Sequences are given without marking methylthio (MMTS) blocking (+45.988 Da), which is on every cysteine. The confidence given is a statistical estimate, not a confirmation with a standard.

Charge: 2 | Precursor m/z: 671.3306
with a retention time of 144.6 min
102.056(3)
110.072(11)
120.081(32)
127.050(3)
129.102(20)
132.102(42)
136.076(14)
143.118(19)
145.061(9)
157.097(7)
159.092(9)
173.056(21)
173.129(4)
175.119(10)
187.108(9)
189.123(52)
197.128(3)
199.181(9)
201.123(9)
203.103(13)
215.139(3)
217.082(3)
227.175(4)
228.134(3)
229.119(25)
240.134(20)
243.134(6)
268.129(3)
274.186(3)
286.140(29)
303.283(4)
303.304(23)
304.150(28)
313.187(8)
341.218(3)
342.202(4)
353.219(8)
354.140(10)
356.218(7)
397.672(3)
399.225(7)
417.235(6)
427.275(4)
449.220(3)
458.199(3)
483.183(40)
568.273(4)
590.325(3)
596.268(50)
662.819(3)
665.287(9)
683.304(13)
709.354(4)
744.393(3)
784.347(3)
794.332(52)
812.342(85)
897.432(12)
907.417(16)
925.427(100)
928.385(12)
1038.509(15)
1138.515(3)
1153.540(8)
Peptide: SEHEISEIIDGL [99%]
Modifications: none
Elemental formula: C57H92N14O23
Monoisotopic mass: 1340.6460 Da
Bonds covered: 10 of 11
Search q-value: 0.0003
Protein: Nuclear receptor corepressor 1 (Ncor1, Q60974)
Residues: 376-387
Organism: Mus musculus
Measured neutral mass: 1340.647 Da
Cleavage: one end was not made by the enzyme
Annotated peaks:
y1	132.102
y2	189.123
y3	304.150
y4	417.235
b2	217.082
b3	354.140
b4	483.183
b5	596.268
b6	683.304
b7	812.342
b8	925.427
b9	1038.509
b10	1153.540
y3-H2O	286.140
y4-H2O	399.225
b6-H2O	665.287
b7-H2O	794.332
b7-H2O^2+	397.672
b8-H2O	907.417
a5	568.273
a7	784.347
a8	897.432
prec-NH3^2+	662.819
int(DG-CO)	145.061
int(DG)	173.056
int(IS-CO)	173.129
int(II-CO)	199.181
int(IS)	201.123
int(EI-CO)	215.139
int(II)	227.175
int(ID)	229.119
int(EI)	243.134
int(IID)	342.202
int(EII)	356.218
imm. E	102.056
imm. H	110.072

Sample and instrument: Sample origin: Mus musculus. Sample details: strain: TSGFP trophoblast stem cell line; material: trophoblast stem cells; genotype: Tbl1x-3xFlag overexpression; treatment: PD0325901; dose: 3 µM; extract: anti-FLAG co-immunoprecipitation of nuclear extract, on-bead digest; method: Q Exactive HF. Proteins were digested with trypsin. The fragmentation method was HCD.